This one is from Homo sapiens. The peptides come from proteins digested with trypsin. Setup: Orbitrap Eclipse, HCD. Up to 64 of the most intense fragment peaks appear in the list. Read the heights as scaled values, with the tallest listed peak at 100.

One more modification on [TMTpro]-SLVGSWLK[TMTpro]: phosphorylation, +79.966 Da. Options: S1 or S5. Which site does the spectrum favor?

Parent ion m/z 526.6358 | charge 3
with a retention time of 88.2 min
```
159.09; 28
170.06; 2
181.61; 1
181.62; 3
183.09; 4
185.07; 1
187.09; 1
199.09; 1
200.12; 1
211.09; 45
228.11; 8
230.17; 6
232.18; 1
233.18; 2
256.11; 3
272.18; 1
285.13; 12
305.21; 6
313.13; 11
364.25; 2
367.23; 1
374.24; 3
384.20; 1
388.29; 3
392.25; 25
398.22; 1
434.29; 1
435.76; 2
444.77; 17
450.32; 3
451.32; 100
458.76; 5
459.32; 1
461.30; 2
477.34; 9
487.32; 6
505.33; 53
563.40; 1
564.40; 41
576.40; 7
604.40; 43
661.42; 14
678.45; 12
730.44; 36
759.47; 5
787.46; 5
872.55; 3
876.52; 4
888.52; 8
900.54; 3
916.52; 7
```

The observation of b1 at 392.25, b2 at 505.33 and b3 at 604.40 is consistent with S5 and inconsistent with S1. The peptide is [TMTpro]-SLVGS[Phospho]WLK[TMTpro], with the modification on S5.

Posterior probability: 99%
Peak labels: 451.32 [y1] | 505.33 [b2] | 604.40 [b3] | 564.40 [y2] | 730.44 [b5-H3PO4] | 159.09 [immonium W] | 392.25 [b1] | 661.42 [b4] | 477.34 [a2] | 916.52 [b6-H3PO4] | 576.40 [a3] | 487.32 [b2-H2O] | 305.21 [tag ion] | 876.52 [y5-H3PO4] | 364.25 [a1] | 367.23 [y3-NH3(2+)] | 434.29 [y1-NH3]